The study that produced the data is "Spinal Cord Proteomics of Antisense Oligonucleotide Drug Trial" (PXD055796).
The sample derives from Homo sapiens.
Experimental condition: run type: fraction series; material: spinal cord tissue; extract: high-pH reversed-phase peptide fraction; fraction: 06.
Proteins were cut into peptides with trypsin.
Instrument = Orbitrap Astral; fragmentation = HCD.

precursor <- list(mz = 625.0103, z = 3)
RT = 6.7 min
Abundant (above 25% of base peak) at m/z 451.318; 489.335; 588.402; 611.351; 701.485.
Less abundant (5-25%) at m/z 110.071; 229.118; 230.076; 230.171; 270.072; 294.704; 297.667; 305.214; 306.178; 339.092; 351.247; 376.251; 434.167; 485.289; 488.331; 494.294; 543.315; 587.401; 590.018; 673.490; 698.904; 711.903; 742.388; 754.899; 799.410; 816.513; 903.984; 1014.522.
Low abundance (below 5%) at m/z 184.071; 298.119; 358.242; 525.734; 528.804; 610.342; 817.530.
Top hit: [+304.2071]-ALVIDNGSGMC[+57.0215]K[+304.2071] - confident
Modifications: a TMTpro tag on the N-terminus, carbamidomethylation on C11 and a TMTpro tag on K12
Chemical formula: C67[13C]14H139N17[15N]4O24S2
Theoretical neutral mass: 1872.0094 Da
Mass error: -0.2 ppm
Cleavages seen: 9 of 11
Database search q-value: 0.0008
Specificity: one end was not made by the enzyme
Order not shown by the fragments: N6-S8
Annotated peaks:
mz,ion
229.12,int. ID
230.08,int. DN
297.67,y(2)-17^2+
305.21,cleaved tag
306.18,y(2)^2+
376.25,b(1)
451.32,y(1)
489.34,b(2)
588.40,b(3)
611.35,y(2)
673.49,a(4)
701.49,b(4)
742.39,y(3)
799.41,y(4)
816.51,b(5)